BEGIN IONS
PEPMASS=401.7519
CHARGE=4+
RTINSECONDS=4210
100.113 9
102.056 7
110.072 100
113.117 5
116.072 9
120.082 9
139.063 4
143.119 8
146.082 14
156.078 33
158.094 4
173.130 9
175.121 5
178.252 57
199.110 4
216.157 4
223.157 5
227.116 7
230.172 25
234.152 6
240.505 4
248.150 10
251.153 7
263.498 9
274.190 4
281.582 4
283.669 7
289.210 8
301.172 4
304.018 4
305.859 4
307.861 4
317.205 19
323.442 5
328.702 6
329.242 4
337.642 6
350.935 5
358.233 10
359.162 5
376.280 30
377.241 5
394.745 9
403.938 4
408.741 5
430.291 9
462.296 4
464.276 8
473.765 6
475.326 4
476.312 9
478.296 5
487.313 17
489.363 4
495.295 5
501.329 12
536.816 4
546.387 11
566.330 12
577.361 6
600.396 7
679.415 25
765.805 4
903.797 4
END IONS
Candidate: (+229.16)-GAHALHELGIK(+229.16)
Reliability: 99%
Next best: none
Molecular formula: C67[13C]8H124N18[15N]2O18
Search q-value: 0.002
Species: Desulfitobacterium hafniense
Observed mass: 1602.978 Da
Fragment ions: [(376.28, "y1"), (489.36, "y2"), (546.39, "y3"), (358.23, "b2"), (495.30, "b3"), (248.15, "b3(2+)"), (566.33, "b4"), (283.67, "b4(2+)"), (679.42, "b5"), (408.74, "b6(2+)"), (102.06, "E immonium"), (110.07, "H immonium"), (230.17, "intact tag")]

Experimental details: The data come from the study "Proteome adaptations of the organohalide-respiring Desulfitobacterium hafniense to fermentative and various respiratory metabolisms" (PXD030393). The sample was taken from Desulfitobacterium hafniense DCB-2. Sample details: strain: DCB-2; material: cells; extract: OFF-Gel peptide fraction; fraction: 10. Digested with trypsin. Instrument: Orbitrap Fusion Lumos, HCD.